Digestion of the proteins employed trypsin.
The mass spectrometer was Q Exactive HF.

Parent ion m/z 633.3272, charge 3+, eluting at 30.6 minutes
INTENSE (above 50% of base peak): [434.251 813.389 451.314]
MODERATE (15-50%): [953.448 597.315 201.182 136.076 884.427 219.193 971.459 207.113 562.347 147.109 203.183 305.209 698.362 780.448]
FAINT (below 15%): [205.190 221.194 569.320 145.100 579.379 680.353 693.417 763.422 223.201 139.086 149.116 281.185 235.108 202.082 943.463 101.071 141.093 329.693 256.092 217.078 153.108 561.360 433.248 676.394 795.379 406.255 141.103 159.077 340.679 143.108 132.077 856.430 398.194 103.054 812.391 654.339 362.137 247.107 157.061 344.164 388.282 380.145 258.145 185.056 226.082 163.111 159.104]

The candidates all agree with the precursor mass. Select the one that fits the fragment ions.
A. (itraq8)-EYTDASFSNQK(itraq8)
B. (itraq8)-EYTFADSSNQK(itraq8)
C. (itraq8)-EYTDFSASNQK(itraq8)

(itraq8)-EYTDASFSNQK(itraq8), choice A. How many b and y ions does each candidate match? 10 for A, 7 for B and 8 for C.

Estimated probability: 0.99
Interpreted peaks: 451.314 y1 | 579.379 y2 | 693.417 y3 | 780.448 y4 | 434.251 b1 | 597.315 b2 | 698.362 b3 | 813.389 b4 | 884.427 b5 | 971.459 b6 | 561.360 y2-18 | 562.347 y2-17 | 676.394 y3-17 | 763.422 y4-17 | 680.353 b3-18 | 795.379 b4-18 | 953.448 b6-18 | 406.255 a1 | 569.320 a2 | 856.430 a5 | 943.463 a6 | 159.077 AS internal | 202.082 SN internal | 207.113 SF-28 internal | 235.108 SF internal | 380.145 YTD internal | 101.071 immonium Q | 136.076 immonium Y | 305.209 intact tag